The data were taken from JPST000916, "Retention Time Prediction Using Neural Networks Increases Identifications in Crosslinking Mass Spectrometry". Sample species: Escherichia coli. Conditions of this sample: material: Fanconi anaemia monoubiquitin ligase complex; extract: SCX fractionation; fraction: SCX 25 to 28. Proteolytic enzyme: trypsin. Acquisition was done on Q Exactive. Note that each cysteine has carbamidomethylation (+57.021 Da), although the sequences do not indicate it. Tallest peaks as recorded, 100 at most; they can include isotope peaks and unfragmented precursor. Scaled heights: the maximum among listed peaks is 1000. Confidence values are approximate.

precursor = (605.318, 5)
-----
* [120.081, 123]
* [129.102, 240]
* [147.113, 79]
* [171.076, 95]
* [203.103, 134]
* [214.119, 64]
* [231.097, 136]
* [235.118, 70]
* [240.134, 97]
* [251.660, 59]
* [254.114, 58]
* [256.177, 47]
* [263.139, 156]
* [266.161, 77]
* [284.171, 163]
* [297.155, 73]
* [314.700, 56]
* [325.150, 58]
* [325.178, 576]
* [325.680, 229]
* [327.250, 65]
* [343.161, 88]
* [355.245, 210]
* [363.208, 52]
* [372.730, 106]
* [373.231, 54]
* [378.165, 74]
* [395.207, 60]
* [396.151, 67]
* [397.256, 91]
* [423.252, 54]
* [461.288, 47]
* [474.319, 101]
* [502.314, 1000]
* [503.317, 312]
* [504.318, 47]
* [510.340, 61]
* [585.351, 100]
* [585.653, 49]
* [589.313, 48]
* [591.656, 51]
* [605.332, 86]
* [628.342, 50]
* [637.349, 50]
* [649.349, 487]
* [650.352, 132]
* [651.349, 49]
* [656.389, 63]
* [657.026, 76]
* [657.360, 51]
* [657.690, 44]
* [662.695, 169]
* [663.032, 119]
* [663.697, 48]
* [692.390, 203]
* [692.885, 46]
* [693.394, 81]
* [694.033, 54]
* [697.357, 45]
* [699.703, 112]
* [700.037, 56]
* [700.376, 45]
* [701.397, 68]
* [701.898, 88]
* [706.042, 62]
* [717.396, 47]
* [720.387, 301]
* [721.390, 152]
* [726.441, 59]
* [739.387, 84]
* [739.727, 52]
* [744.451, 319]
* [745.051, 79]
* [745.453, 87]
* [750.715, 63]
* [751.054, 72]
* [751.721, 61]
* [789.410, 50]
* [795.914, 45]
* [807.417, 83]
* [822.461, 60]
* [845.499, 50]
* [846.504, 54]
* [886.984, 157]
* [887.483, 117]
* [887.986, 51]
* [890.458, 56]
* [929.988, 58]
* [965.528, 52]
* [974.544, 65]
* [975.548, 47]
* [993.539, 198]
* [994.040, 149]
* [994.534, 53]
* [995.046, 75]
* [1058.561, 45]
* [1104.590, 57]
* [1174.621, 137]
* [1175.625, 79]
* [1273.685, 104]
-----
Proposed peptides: {"RVVFM[+15.9949]ASTEGGVEIEKVAEETPHLIHK": 0.99}
Modified residues: oxidation on M5
Monoisotopic mass: 3021.5594 Da
Matched intensity: 77%
Bond coverage: 19 of 26
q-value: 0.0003
From protein: Succinate--CoA ligase [ADP-forming] subunit beta (sucC, P0A838)
Position in protein: 120-146
Order taken from the database: R1-V2, T8-E9, G10-V12, I14-E15, A18-E19, P22-H23
Ions assigned: 502.314 is b(4), 325.178 is b(5)^2, 649.349 is b(5), 744.451 is y(6), 503.317 is b(4) isotope, 720.387 is b(6), 129.102 is y(1)-18, 325.680 is b(5)^2 isotope, 355.245 is b(3), 692.390 is y(12)-18^2, 993.539 is y(18)^2, 662.695 is y(18)^3, 284.171 is y(2), 886.984 is y(15)^2, 721.390 is b(6) isotope, 994.040 is y(18)^2 isotope, 1174.621 is y(10), 231.097 is internal-TE, 203.103 is internal-TE-28, 650.352 is b(5) isotope, 120.081 is b(2)-17^2, 663.032 is y(18)^3 isotope, 887.483 is y(15)^2 isotope, 372.730 is y(6)^2, 1273.685 is y(11), 474.319 is a(4), 585.351 is b(5)-64, 397.256 is y(3), 343.161 is internal-EGGV, 701.898 is y(12)^2 isotope, 745.453 is y(6) isotope, 739.387 is y(20)^3, 807.417 is b(7), 1175.625 is y(10) isotope, 147.113 is y(1), 266.161 is y(2)-18, 235.118 is internal-PH, 701.397 is y(12)^2, 974.544 is y(8), 327.250 is a(3), 214.119 is internal-GGV, 656.389 is b(6)-64, 510.340 is y(4), 822.461 is y(14)^2, 395.207 is b(7)-18^2, 251.660 is b(4)^2, 890.458 is b(8)-18, 423.252 is y(7)^2, 373.231 is y(6)^2 isotope, 846.504 is y(7) isotope, 994.534 is y(18)^2 2nd isotope, 739.727 is y(20)^3 isotope, 887.986 is y(15)^2 2nd isotope, 591.656 is y(15)^3, 628.342 is y(11)-18^2, 789.410 is b(7)-18, 845.499 is y(7), 637.349 is y(11)^2, 975.548 is y(8) isotope, 504.318 is b(4) 2nd isotope, 461.288 is internal-PHLI, 256.177 is b(2)